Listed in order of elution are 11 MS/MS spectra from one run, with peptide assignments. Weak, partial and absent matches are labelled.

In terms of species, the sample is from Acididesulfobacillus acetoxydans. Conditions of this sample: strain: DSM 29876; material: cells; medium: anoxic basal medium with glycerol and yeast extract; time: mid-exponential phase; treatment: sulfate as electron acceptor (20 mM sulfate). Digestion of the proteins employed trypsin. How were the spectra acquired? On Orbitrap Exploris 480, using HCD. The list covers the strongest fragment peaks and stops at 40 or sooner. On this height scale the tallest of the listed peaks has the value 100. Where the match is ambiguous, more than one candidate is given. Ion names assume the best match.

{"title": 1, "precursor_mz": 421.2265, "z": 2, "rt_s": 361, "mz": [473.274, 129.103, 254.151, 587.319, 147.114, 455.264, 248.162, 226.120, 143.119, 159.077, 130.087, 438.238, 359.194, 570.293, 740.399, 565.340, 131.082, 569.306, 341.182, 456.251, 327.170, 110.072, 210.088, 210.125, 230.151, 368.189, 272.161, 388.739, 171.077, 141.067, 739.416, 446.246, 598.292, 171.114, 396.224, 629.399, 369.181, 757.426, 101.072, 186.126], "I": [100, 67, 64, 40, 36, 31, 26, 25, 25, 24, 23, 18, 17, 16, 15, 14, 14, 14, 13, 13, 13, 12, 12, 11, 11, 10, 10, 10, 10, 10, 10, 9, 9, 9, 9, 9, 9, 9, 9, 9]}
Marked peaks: y1 = 147.114, y2 = 248.162, y4 = 473.274, y5 = 570.293, y7 = 740.399, b2 = 159.077, b3 = 272.161, b4 = 369.181, y1-H2O = 129.103, y1-NH3 = 130.087, y2-H2O = 230.151, y3-NH3 = 359.194, y4-H2O = 455.264, y4-NH3 = 456.251, b2-H2O = 141.067, b3-H2O = 254.151, a2 = 131.082, a4 = 341.182, GL-CO internal = 143.119, GL internal = 171.114, PQ internal = 226.120, PQT internal = 327.170, immonium Q = 101.072
Potential peptides:
1) TGLN[Ammonia-loss]PQTK | likely, 70%

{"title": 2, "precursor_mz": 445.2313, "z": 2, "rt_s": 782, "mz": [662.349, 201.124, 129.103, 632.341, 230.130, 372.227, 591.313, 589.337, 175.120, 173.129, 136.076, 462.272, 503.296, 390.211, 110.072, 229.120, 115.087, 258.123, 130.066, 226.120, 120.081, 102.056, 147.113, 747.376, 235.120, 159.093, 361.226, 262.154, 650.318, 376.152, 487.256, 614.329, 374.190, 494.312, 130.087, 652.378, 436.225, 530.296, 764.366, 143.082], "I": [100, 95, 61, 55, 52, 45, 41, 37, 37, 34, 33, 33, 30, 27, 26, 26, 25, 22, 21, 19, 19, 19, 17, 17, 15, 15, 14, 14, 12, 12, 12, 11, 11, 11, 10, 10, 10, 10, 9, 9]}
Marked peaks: none made
Potential peptides: none found

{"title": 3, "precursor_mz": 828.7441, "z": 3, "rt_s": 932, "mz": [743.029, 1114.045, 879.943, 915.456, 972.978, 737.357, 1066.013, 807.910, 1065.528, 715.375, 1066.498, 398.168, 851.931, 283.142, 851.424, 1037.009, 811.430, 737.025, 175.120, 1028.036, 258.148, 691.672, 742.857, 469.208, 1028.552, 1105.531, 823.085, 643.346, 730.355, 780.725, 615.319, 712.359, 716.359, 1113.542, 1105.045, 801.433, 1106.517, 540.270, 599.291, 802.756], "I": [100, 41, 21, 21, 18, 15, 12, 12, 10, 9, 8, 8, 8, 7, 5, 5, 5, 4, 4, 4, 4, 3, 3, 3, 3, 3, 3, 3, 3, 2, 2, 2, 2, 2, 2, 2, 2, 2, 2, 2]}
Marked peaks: y1 = 175.120, y13 2+ = 643.346, y15 2+ = 715.375, y17 2+ = 807.910, y18 2+ = 851.424, y19 2+ = 879.943, y20 2+ = 915.456, y21 2+ = 972.978, y22 2+ = 1037.009, y23 2+ = 1065.528, y24 2+ = 1114.045, y24 3+ = 743.029, y25 3+ = 780.725, b3 = 258.148, y24-H2O 2+ = 1105.045, y24-NH3 2+ = 1105.531, precursor-NH3 3+ = 823.085, PGQ internal = 283.142, PGQN[Deamidated] internal = 398.168, PGQN[Deamidated]A internal = 469.208, y18 2+ iso1 = 851.931
Potential peptides:
1) SGIPGQN[Deamidated]AGSGQGSGGPGFTGRAPVNR | very likely, 90%

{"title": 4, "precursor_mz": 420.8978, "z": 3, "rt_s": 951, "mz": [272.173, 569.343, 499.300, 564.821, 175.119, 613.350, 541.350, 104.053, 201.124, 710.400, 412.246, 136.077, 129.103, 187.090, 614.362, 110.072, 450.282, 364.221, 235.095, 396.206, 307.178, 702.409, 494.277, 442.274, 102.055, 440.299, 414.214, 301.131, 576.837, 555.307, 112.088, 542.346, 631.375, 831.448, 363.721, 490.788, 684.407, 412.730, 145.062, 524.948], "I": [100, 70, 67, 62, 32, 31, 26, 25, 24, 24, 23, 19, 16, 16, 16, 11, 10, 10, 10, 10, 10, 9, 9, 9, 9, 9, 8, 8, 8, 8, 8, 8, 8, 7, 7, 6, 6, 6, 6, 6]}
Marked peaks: y1 = 175.119, y6 = 614.362, y8 2+ = 442.274, y9 2+ = 499.300, y10 2+ = 564.821, y9-NH3 2+ = 490.788, a2 = 235.095, immonium M = 104.053, immonium R-NH3 = 112.088
Potential peptides:
1) MMNIRPSAAIR via the M+1 peak | near certain, 99%

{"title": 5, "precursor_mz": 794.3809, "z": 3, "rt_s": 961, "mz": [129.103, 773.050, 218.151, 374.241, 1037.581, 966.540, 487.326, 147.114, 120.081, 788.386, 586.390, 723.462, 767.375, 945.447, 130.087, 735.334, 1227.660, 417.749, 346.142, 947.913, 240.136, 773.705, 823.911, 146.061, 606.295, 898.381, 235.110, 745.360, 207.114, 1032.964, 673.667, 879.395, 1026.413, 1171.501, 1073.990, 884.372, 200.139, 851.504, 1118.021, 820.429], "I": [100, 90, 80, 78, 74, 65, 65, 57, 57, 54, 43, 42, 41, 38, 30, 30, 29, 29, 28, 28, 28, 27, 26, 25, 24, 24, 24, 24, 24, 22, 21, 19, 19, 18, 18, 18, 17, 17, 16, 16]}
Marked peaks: y1 = 147.114, y2 = 218.151, y4 = 374.241, y5 = 487.326, y6 = 586.390, y7 = 723.462, y8 = 851.504, y9 = 966.540, y10 = 1037.581, y11 = 1227.660, y15 2+ = 823.911, y17 2+ = 945.447, y20 3+ = 745.360, b2 = 235.110, b5 = 606.295, b6 = 735.334, b8 = 879.395, b9 = 1026.413, b15 2+ = 898.381, b16 2+ = 947.913, b18 2+ = 1032.964, b20 2+ = 1118.021, y1-H2O = 129.103, y1-NH3 = 130.087, y2-H2O = 200.139, y8-NH3 2+ = 417.749, b3-H2O = 346.142, b19-NH3 2+ = 1073.990, a2 = 207.114, precursor-CH4SO 3+ = 773.050, precursor-H2O 3+ = 788.386, immonium F = 120.081
Potential peptides:
1) FSEKNESGM[Oxidation]QW[Trp->Kynurenin]ADQHVIGVAK | very likely, 90%

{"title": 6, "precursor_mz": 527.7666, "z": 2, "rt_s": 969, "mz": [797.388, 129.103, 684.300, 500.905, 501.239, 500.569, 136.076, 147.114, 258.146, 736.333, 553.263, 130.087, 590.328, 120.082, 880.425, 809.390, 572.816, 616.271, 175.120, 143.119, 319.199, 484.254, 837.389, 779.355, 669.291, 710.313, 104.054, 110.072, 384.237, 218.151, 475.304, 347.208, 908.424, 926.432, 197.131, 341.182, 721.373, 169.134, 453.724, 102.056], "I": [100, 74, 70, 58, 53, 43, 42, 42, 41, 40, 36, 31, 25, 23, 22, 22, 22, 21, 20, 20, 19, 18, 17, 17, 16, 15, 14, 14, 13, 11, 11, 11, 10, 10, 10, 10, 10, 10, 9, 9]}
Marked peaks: y1 = 147.114, y2 = 218.151, y3 = 319.199, y5 = 553.263, y6 = 684.300, y7 = 797.388, y9 2+ = 484.254, b3 = 258.146, b7 = 736.333, b8 = 837.389, b9 = 908.424, y1-H2O = 129.103, y1-NH3 = 130.087, a8 = 809.390, a9 = 880.425, immonium M = 104.054
Potential peptides:
1) SGIIMPDTAK + a sodium ion in place of a proton (+21.982 Da) (site open) | very likely, 90%

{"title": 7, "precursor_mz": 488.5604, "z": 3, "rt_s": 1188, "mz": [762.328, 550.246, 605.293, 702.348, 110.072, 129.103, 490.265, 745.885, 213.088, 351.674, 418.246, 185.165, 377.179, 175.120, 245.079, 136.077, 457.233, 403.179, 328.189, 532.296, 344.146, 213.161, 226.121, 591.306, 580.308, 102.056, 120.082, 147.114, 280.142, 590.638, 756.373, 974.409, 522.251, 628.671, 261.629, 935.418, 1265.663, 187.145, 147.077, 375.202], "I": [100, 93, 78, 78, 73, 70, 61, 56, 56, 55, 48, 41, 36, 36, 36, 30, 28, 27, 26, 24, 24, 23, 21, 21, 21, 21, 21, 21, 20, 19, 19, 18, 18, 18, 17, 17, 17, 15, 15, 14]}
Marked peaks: y1 = 175.120, y3 = 377.179, y4 = 490.265, y5 = 605.293, y6 = 702.348, y6 2+ = 351.674, b3 = 403.179, b4 = 550.246, b6 = 762.328, b8 = 974.409, y9-H2O 2+ = 522.251, PD internal = 213.088, immonium F = 120.082
Potential peptides:
1) MRDFPDPDISDR | near certain, 99%

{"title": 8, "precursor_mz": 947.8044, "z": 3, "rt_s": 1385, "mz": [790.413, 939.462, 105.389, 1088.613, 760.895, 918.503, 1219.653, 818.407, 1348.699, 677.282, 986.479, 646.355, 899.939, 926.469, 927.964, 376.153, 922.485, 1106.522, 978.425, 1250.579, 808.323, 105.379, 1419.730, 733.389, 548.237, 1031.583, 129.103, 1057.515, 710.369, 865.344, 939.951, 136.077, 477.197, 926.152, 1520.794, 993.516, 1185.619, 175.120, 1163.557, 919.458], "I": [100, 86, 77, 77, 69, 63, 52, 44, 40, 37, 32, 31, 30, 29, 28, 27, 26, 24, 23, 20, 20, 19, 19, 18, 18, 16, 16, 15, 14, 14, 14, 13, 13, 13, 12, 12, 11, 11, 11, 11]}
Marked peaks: y1 = 175.120, y8 = 986.479, y9 = 1057.515, y10 = 1185.619, b16 2+ = 927.964, y8-CH4SO = 922.485, y9-CH4SO = 993.516, b16-NH3 2+ = 919.458, immonium Y = 136.077
Potential peptides:
1) YAQAQARPENYTYVKAPM[Oxidation]VGTFYR via the M+1 peak | toss-up, 55%

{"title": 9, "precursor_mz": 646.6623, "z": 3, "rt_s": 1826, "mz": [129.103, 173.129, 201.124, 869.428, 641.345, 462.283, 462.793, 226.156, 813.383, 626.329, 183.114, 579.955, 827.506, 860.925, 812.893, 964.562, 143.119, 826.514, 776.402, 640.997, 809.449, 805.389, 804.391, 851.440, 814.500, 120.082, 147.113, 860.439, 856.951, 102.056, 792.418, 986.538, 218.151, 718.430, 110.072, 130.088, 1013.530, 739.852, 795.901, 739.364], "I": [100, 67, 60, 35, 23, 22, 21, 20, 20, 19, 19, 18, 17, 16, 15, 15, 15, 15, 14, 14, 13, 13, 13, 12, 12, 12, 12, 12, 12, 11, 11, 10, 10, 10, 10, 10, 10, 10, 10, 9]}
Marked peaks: y1 = 147.113, y2 = 218.151, y7 = 776.402, y9 = 986.538, y14 2+ = 812.893, y15 2+ = 869.428, y15 3+ = 579.955, b2 = 201.124, y1-H2O = 129.103, y1-NH3 = 130.088, y13-H2O 2+ = 739.364, y13-NH3 2+ = 739.852, b2-H2O = 183.114, a2 = 173.129, immonium E = 102.056
Potential peptides:
1) SLLEEDKVPLAQDLMAK and a calcium ion in place of two protons (+37.947 Da), position not fixed by the fragments | toss-up, 40%

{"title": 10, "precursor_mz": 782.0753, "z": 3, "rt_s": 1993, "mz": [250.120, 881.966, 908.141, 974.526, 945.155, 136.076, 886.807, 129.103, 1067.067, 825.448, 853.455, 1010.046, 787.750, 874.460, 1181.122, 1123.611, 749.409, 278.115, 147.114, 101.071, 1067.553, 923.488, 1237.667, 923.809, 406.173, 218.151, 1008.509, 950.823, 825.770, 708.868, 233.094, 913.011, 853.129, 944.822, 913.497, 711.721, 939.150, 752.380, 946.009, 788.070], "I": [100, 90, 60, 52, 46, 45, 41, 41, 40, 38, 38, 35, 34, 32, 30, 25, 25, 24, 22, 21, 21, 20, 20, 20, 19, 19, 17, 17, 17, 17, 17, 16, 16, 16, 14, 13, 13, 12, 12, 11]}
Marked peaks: y1 = 147.114, y19 2+ = 1008.509, y1-H2O = 129.103, immonium Q = 101.071
Potential peptides:
1) KQASNLETAIADAEQRGDNALK via the M+1 peak | toss-up, 55%
2) KLPYVITEHM[Oxidation]SYLRDYTAK | long shot, 5%
Different peptides fit this precursor.

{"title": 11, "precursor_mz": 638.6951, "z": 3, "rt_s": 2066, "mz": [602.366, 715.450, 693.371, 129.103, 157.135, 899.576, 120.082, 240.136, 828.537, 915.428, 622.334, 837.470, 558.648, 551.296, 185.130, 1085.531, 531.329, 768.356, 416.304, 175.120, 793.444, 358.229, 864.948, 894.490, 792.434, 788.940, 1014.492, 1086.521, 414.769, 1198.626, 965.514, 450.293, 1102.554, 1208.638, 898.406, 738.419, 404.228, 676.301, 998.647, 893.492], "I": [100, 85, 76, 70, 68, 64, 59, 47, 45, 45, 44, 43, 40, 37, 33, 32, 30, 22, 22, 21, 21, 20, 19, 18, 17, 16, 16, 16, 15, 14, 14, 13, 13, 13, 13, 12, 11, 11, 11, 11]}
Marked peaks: none made
Potential peptides: unknown